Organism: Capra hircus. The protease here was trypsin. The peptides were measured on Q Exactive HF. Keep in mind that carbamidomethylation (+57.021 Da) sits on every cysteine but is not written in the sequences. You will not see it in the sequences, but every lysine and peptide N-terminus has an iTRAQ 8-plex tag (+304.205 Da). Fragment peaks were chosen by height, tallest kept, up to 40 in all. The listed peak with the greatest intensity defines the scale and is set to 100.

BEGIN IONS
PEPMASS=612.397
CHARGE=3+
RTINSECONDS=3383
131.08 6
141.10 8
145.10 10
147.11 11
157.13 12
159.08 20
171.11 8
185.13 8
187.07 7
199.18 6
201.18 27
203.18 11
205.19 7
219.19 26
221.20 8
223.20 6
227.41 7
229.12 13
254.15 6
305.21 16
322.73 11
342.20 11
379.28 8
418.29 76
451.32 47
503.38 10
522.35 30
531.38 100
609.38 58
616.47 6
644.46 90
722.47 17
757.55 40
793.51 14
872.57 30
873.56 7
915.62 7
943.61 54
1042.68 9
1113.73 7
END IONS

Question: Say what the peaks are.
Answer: 451.32 = y1, 522.35 = y2, 609.38 = y3, 722.47 = y4, 793.51 = y5, 418.29 = b1, 531.38 = b2, 644.46 = b3, 757.55 = b4, 872.57 = b5, 943.61 = b6, 1042.68 = b7, 503.38 = a2, 616.47 = a3, 131.08 = internal-SA-CO, 157.13 = internal-AL-CO, 159.08 = internal-SA, 185.13 = internal-AL, 187.07 = internal-N(+0.98)A, 229.12 = internal-LN(+0.98), 342.20 = internal-LLN(+0.98)

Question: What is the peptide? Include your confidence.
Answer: LILLN(+0.98)AVALSAK (almost certain, 99%)

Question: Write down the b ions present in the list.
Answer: b1, b2, b3, b4, b5, b6 and b7.

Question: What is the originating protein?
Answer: Serpin family G member 1 (SERPING1, A0A452F9H1), residues 267 to 278.

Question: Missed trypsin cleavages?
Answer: None.

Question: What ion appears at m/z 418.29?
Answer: The ion observed at m/z 418.29 is b1. It represents the first residue (L), charge 1+.